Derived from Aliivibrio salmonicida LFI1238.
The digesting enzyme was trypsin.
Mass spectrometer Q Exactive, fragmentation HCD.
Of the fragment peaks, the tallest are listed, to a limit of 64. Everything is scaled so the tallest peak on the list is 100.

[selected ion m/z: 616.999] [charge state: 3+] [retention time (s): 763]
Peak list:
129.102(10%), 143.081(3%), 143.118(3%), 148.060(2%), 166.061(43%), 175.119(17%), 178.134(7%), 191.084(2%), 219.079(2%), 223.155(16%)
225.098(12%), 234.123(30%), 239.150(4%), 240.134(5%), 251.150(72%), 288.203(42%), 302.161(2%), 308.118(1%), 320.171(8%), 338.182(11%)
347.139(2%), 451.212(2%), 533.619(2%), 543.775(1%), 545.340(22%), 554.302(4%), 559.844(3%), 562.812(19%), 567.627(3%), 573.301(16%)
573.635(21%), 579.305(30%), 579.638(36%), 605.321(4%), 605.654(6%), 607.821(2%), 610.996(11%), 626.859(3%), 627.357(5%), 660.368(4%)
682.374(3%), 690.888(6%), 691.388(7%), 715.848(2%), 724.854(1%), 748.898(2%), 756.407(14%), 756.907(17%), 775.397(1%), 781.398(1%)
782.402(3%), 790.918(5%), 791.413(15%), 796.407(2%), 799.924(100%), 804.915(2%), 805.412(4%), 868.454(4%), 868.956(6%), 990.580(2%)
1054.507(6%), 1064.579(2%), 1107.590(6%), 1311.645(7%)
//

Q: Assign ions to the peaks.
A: {"y13++": 799.92, "b2+": 251.15, "y2+": 288.20, "y14+++ isotope": 579.64, "y14+++": 579.31, "y4+": 545.34, "y9++": 562.81, "y1+": 175.12, "y12++ isotope": 756.91, "a2+": 223.16, "y13-NH3++": 791.41, "y12++": 756.41, "internal-HS": 225.10, "p-H2O+++": 611.00, "b3+": 338.18, "b3-H2O+": 320.17, "y11++ isotope": 691.39, "y11++": 690.89, "y14++ isotope": 868.96, "y9-NH3+": 1107.59, "y13-H2O++": 790.92, "y10++ isotope": 627.36, "y14++": 868.45, "y9-NH3++": 554.30, "y5+": 660.37, "y10++": 626.86, "y11-NH3++": 682.37, "b4-H2O+": 451.21, "internal-SMQ": 347.14, "internal-SM": 219.08, "internal-SM-CO": 191.08, "y13+++": 533.62, "b13++": 781.40}

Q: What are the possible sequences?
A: IHSMQKPPRNDKELR
Confidence in the match: 99%